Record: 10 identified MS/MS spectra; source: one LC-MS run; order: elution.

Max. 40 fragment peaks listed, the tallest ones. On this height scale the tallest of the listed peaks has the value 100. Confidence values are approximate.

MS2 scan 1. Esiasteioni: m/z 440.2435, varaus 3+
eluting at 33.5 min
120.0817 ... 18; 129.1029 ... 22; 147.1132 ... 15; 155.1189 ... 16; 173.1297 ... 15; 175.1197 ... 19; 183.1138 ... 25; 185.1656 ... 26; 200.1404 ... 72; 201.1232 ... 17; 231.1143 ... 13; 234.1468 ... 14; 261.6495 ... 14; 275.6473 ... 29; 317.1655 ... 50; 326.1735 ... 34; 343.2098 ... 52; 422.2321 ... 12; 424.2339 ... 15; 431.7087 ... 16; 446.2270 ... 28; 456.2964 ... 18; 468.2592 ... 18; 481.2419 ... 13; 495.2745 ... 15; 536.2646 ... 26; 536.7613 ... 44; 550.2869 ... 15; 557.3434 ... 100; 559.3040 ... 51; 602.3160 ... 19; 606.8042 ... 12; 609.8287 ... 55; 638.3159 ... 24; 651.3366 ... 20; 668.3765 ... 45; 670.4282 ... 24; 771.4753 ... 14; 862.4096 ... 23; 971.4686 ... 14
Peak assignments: {"y1 +R": 175.1197, "y5 2+": 317.1655, "y8 2+ +LSR": 495.2745, "y9 2+ +Q": 559.3040, "y10 2+ +T": 609.8287, "b2 +VT": 201.1232, "b2-H2O": 183.1138, "b6-NH3": 668.3765, "a2": 173.1297}
Best hit: VTQLSREELSR at M+1, 99%

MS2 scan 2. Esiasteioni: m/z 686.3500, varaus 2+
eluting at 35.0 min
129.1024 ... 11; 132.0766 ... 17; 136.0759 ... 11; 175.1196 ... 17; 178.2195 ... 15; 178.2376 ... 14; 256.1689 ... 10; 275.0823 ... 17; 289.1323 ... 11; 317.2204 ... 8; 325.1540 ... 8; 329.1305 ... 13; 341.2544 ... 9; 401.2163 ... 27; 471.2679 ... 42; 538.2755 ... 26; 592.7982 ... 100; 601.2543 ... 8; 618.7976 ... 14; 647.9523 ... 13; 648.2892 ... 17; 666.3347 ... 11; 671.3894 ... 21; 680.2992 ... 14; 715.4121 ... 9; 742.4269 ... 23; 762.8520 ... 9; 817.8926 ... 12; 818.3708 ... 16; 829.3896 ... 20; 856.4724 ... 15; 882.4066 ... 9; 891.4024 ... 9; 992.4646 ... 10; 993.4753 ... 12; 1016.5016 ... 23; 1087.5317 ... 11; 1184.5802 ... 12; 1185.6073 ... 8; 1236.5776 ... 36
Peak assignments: {"y1 +R": 175.1196, "y4 +PAQ": 471.2679, "y6 +SL": 671.3894, "y7 +A": 742.4269, "y8 +N": 856.4724, "y9 +C[Carbamidomethyl]": 1016.5016, "y10 +A": 1087.5317, "y11 +P": 1184.5802, "y11 2+": 592.7982, "b9-H2O": 882.4066, "a3": 256.1689, "int(C[Carbamidomethyl]N)": 275.0823, "int(PAC[Carbamidomethyl])": 329.1305}
Best hit: VSPAC[Carbamidomethyl]NASLPAQR at M+1, 99%

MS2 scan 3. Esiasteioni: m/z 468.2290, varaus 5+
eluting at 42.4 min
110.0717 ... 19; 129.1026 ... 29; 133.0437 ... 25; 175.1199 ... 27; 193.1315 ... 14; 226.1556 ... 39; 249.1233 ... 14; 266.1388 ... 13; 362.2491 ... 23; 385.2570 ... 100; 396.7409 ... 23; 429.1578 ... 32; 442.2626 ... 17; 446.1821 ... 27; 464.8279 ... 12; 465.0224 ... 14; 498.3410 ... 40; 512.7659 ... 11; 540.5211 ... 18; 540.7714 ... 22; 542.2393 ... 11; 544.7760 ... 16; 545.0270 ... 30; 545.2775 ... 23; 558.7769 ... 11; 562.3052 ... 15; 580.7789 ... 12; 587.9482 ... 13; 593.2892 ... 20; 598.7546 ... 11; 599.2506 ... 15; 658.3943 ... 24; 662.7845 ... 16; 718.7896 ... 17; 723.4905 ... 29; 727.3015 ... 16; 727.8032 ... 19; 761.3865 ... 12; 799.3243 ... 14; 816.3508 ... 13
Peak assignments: {"y1 +R": 175.1199, "y3 +PL": 385.2570, "y3 2+": 193.1315, "y4 +L": 498.3410, "y6 +PK": 723.4905, "y6 2+": 362.2491, "y7 2+ +C[Carbamidomethyl]": 442.2626, "y14 3+": 593.2892, "b3 +C[Carbamidomethyl]ER": 446.1821, "b6 +LPC[Carbamidomethyl]": 816.3508, "b9 2+ +HEN": 598.7546, "b10 2+ +Q": 662.7845, "b11 2+ +E": 727.3015, "y9-NH3 2+": 562.3052, "b3-NH3": 429.1578, "b4-NH3": 542.2393, "b6-NH3": 799.3243, "b11-NH3 2+": 718.7896, "a1": 133.0437, "int(PK)": 226.1556, "imm(H)": 110.0717, "b9 2+ iso1": 599.2506, "b11 2+ iso1": 727.8032}
Best hit: C[Carbamidomethyl]ERLPC[Carbamidomethyl]HENQEC[Carbamidomethyl]PKLPLR at M+1, 99%

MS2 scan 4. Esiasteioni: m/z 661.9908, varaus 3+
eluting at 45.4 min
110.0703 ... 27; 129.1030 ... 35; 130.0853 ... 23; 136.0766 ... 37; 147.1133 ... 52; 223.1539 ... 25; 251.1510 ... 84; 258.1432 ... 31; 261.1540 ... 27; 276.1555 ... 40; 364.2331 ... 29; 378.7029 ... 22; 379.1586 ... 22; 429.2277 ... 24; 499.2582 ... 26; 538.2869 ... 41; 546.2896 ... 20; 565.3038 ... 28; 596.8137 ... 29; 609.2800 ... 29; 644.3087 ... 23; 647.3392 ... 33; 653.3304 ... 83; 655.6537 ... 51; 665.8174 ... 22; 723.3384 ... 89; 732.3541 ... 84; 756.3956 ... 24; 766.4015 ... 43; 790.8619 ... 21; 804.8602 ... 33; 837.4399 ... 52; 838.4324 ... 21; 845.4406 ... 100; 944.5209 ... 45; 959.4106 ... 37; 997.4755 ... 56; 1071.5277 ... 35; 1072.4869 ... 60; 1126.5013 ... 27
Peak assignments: {"y1 +K": 147.1133, "y2 +E": 276.1555, "y4 +YV": 538.2869, "y6 +ID": 766.4015, "y7 +A": 837.4399, "y8 +C[Carbamidomethyl]": 997.4755, "y9 +E": 1126.5013, "b5": 499.2582, "b7 +KE": 756.3956, "b7 2+": 378.7029, "b8 2+ +T": 429.2277, "b11 2+ +EC[Carbamidomethyl]A": 609.2800, "b12 2+ +I": 665.8174, "b13 2+ +D": 723.3384, "b14 2+ +Y": 804.8602, "y1-H2O": 129.1030, "y1-NH3": 130.0853, "y2-H2O": 258.1432, "p-H2O 3+": 655.6537, "imm(Y)": 136.0766}
Best hit: LRGGDKETEC[Carbamidomethyl]AIDYVEK at M+1, 99%

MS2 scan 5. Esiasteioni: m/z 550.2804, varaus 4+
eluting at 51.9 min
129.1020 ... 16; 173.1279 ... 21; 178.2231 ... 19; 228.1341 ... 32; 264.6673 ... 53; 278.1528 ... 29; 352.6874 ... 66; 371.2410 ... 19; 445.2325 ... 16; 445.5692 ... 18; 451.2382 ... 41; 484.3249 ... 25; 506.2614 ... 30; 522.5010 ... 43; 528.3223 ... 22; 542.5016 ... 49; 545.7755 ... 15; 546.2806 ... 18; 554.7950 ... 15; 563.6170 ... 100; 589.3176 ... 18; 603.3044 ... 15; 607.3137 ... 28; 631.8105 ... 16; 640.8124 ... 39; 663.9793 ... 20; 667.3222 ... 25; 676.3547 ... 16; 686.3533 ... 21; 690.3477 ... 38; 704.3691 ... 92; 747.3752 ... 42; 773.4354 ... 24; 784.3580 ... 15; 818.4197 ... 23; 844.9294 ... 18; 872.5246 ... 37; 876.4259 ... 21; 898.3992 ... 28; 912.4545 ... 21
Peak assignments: {"y2 +MK": 278.1528, "y4 +VE": 506.2614, "y5 +T": 607.3137, "y6 +P": 704.3691, "y6 2+": 352.6874, "y7 +N": 818.4197, "b6": 784.3580, "b7 +K": 912.4545, "b9 2+ +PV": 554.7950, "b11 2+ +N[Deamidated]G": 640.8124, "b12 2+ +V": 690.3477, "b13 2+ +N": 747.3752, "y1-H2O": 129.1020, "y6-H2O": 686.3533, "b9-NH3 2+": 546.2806, "b10-H2O 2+": 603.3044, "b11-H2O 2+": 631.8105, "p-NH3 4+": 545.7755}
Best hit: C[Carbamidomethyl]PSRPWKPVN[Deamidated]GVNPTVEMK at M+1, 90%

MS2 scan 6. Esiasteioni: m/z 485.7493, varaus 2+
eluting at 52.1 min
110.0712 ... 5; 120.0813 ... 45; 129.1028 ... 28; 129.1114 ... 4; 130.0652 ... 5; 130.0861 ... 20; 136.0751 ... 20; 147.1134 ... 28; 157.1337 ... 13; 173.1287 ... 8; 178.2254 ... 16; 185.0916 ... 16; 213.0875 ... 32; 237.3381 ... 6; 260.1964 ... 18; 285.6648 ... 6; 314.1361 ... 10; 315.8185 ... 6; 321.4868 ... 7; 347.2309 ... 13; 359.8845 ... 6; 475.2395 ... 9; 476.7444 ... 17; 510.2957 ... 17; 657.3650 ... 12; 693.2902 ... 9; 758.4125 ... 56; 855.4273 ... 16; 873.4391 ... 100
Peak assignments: {"y1 +K": 147.1134, "y2 +L": 260.1964, "y3 +S": 347.2309, "y4 +Y": 510.2957, "y5 +F": 657.3650, "y6 +T": 758.4125, "y7 +D": 873.4391, "b2 +PD": 213.0875, "b3 +T": 314.1361, "y1-H2O": 129.1028, "y1-NH3": 130.0861, "y7-H2O": 855.4273, "b6-H2O": 693.2902, "a2": 185.0916, "p-H2O 2+": 476.7444, "imm(F)": 120.0813, "imm(Y)": 136.0751}
Best hit: PDTFYSLK, 99%

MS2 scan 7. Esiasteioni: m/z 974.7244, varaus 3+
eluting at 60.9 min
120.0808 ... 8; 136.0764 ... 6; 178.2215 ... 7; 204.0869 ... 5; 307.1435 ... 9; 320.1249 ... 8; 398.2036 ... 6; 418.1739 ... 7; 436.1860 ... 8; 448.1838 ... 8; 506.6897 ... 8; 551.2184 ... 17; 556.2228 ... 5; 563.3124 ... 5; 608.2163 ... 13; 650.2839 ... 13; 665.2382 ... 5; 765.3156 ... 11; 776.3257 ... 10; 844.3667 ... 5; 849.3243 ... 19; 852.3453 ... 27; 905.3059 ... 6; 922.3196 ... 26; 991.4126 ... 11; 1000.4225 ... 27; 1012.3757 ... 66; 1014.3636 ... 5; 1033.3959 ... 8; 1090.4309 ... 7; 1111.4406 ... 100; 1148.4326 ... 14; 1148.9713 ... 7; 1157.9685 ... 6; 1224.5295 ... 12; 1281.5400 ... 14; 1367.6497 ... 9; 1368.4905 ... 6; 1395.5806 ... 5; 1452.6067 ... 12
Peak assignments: {"y2 +C[Carbamidomethyl]K": 307.1435, "y3 +E": 436.1860, "y4 +D": 551.2184, "y5 +V": 650.2839, "y6 +D": 765.3156, "y7 +S": 852.3453, "y8 +C[Carbamidomethyl]": 1012.3757, "y8 2+": 506.6897, "y9 +V": 1111.4406, "y9 2+": 556.2228, "y10 +I": 1224.5295, "y11 +G": 1281.5400, "y12 +N": 1395.5806, "y13 +G": 1452.6067, "y18 2+": 1000.4225, "b3 +DGF": 320.1249, "b4 +Q": 448.1838, "b5 +C[Carbamidomethyl]": 608.2163, "b6 +G": 665.2382, "b8 +PC[Carbamidomethyl]": 922.3196, "b10 +PE": 1148.4326, "b12 +GY": 1368.4905, "y3-H2O": 418.1739, "y18-H2O 2+": 991.4126, "y21-NH3 2+": 1148.9713, "b8-NH3": 905.3059, "imm(F)": 120.0808, "imm(Y)": 136.0764}
Best hit: DGFQC[Carbamidomethyl]GPC[Carbamidomethyl]PEGYTGNGIVC[Carbamidomethyl]SDVDEC[Carbamidomethyl]K at M+1, 99%

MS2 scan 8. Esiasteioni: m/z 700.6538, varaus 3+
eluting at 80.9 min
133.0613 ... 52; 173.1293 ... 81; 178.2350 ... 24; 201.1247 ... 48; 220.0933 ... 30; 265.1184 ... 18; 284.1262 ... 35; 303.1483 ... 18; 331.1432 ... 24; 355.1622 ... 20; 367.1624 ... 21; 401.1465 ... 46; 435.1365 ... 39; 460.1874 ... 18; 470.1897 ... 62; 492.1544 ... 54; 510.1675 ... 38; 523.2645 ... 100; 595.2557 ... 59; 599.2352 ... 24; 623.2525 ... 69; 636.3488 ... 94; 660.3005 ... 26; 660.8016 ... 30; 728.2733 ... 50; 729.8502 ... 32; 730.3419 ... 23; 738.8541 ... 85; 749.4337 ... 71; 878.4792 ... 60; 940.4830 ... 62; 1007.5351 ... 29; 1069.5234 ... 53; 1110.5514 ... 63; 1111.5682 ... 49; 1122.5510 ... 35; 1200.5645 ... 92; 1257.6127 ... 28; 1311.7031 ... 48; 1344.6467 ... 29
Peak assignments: {"y1 +N": 133.0613, "y2 +S": 220.0933, "y3 +F": 367.1624, "y4 +R": 523.2645, "y5 +L": 636.3488, "y6 +L": 749.4337, "y7 +E": 878.4792, "y9 +DE": 1122.5510, "y13 2+": 738.8541, "b4": 510.1675, "b5 +I": 623.2525, "y13-H2O 2+": 729.8502, "y13-NH3 2+": 730.3419, "b3-H2O": 435.1365, "b4-H2O": 492.1544, "a2": 265.1184, "a5": 595.2557, "int(PGE)": 284.1262, "int(C[Carbamidomethyl]GI)": 331.1432, "int(PGEA)": 355.1622, "int(PGEAD)": 470.1897, "int(PGEADE)": 599.2352}
Best hit: EYC[Carbamidomethyl]GIPGEADEELLRFSN at M+1, 99%

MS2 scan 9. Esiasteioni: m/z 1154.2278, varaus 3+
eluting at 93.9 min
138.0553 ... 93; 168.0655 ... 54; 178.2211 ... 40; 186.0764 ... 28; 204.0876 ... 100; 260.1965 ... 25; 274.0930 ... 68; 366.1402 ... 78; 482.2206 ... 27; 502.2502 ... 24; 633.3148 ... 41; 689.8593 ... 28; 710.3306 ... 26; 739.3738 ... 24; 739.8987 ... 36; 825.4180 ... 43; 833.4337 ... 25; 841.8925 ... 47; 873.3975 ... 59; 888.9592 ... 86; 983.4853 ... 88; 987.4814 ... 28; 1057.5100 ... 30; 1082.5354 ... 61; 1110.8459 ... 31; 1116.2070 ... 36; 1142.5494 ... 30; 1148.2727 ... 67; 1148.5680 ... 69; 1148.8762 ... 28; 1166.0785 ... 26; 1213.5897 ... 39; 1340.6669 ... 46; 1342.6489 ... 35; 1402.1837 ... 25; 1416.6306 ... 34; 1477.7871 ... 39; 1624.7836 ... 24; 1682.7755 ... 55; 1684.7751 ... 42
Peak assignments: {"y2 +LK": 260.1965, "y6": 825.4180, "y8 +SA": 983.4853, "y9 +V": 1082.5354, "y10 +M": 1213.5897, "y11 +E": 1342.6489, "y14 +PDQ": 1682.7755, "y14 2+": 841.8925, "y20 2+": 1166.0785, "y28 2+": 1624.7836, "b11 2+": 633.3148, "b12 2+ +I": 689.8593, "b13 +V": 1477.7871, "b16 2+ +GNQ": 888.9592}
Best hit: LPSC[Carbamidomethyl]SLEIIDHIVGNQPDQEMVSASEWYLK at M+2, 90%

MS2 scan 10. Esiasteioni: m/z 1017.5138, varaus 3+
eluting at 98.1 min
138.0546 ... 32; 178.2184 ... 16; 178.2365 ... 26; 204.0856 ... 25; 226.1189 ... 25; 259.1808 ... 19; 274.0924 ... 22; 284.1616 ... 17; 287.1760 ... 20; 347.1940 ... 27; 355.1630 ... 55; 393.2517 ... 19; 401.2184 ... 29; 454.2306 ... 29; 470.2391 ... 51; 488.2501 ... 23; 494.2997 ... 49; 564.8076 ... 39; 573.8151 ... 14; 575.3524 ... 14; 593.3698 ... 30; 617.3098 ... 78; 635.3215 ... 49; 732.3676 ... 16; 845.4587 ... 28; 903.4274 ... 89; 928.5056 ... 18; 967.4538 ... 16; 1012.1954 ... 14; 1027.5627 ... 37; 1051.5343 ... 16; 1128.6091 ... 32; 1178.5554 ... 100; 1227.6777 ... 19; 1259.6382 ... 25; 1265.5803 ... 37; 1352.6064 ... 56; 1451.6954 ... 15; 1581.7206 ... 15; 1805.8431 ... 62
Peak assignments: {"y3 +AEK": 347.1940, "y8": 967.4538, "y10 +PN": 1178.5554, "y11 +S": 1265.5803, "y12 +S": 1352.6064, "y13 +V": 1451.6954, "y16 +PQE": 1805.8431, "y16 2+": 903.4274, "b2 +[Delta:H(2)C(2)]-LF": 287.1760, "b3 +N": 401.2184, "b4 +S": 488.2501, "b5 +F": 635.3215, "b6 +P": 732.3676, "b7 +I": 845.4587, "b4-H2O": 470.2391, "b5-H2O": 617.3098, "b8-H2O": 928.5056, "b9-H2O": 1027.5627, "b10-H2O": 1128.6091, "b11-H2O": 1227.6777, "a2": 259.1808, "int(PQ)": 226.1189, "int(PQE)": 355.1630, "int(VPQE)": 454.2306}
Best hit: [Delta:H(2)C(2)]-LFNSFPITVTVPQEVSSPNFMENVAEK, 90%

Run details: Proteolytic enzyme: trypsin. Precursors were fragmented using HCD; instrument: Orbitrap Fusion Lumos.